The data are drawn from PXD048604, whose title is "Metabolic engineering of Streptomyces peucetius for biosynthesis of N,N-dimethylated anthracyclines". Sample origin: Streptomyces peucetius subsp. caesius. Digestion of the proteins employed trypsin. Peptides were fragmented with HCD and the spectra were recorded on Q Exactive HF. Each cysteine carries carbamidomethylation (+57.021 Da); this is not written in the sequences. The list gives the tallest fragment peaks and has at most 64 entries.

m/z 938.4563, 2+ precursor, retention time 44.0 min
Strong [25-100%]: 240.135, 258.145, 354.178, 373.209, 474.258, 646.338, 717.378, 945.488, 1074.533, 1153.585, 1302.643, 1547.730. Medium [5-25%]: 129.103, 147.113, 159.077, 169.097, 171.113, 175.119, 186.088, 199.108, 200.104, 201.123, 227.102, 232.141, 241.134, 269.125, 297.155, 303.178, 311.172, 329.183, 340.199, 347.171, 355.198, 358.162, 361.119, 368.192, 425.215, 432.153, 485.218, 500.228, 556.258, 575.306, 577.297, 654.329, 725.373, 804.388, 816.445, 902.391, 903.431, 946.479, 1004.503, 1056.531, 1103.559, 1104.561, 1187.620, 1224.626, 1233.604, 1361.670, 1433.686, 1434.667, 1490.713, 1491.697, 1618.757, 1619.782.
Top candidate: ASVAGGMDIEEVAATTPEK 99%
Chemical formula: C78H130N20O31S
Intensity explained: 68%
Cleavages seen: 16 of 18
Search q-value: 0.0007
From protein: Succinate--CoA ligase [ADP-forming] subunit beta (sucC, A0ABY6IA98)
Protein positions: 118-136
Species: Streptomyces peucetius
Precursor neutral mass: 1874.898 Da
Peptide ends: one end was not made by the enzyme
Residues the ladder does not order: A1-S2, P17-E18
Peak assignments: 147.113 is y1, 373.209 is y3, 474.258 is y4, 575.306 is y5, 646.338 is y6, 717.378 is y7, 816.445 is y8, 945.488 is y9, 1074.533 is y10, 1187.620 is y11, 1302.643 is y12, 1433.686 is y13, 1490.713 is y14, 1547.730 is y15, 1618.757 is y16, 159.077 is b2, 258.145 is b3, 329.183 is b4, 129.103 is y1-H2O, 355.198 is y3-H2O, 1056.531 is y10-H2O, 240.135 is b3-H2O, 311.172 is b4-H2O, 368.192 is b5-H2O, 425.215 is b6-H2O, 556.258 is b7-H2O, 171.113 is int VA, 186.088 is int AGG, 199.108 is int TP, 227.102 is int PE, 358.162 is int DIE, 361.119 is int GGMD